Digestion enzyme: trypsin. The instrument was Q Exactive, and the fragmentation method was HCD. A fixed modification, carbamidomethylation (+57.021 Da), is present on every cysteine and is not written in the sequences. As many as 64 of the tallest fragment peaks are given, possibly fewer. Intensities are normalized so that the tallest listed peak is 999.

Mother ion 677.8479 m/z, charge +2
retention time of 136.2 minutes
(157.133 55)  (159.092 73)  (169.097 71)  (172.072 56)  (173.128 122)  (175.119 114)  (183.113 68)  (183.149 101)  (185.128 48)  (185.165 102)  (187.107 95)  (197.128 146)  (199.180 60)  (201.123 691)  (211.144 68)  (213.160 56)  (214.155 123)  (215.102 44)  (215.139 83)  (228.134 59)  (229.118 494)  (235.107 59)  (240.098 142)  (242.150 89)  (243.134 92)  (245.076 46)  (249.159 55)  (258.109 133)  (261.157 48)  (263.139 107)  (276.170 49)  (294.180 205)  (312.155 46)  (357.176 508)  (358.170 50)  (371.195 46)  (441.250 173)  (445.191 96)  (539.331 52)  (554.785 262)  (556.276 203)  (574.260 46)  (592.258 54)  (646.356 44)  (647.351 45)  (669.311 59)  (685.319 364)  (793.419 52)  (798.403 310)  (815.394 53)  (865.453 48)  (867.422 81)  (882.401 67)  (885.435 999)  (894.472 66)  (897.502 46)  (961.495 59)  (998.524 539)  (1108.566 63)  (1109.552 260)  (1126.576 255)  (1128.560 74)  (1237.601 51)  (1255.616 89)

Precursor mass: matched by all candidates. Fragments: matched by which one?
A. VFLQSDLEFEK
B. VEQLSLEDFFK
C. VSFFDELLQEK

VEQLSLEDFFK, candidate B. Matched b and y ions by option: 4 for A, 11 for B and 2 for C.

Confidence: 99%
What each peak is:
294.18,y2 +FK
441.25,y3 +F
556.28,y4 +D
685.32,y5 +E
798.40,y6 +L
885.44,y7 +S
998.52,y8 +L
1126.58,y9 +Q
1255.62,y10 +E
229.12,b2 +VE
357.18,b3 +Q
276.17,y2-H2O
867.42,y7-H2O
1108.57,y9-H2O
1109.55,y9-NH3
554.79,y9-H2O^2
1237.60,y10-H2O
201.12,a2
214.16,internal QL-CO
215.14,internal LE-CO
240.10,internal EQ-H2O
242.15,internal QL
243.13,internal LE
245.08,internal ED
258.11,internal EQ
371.20,internal EQL
445.19,internal SLED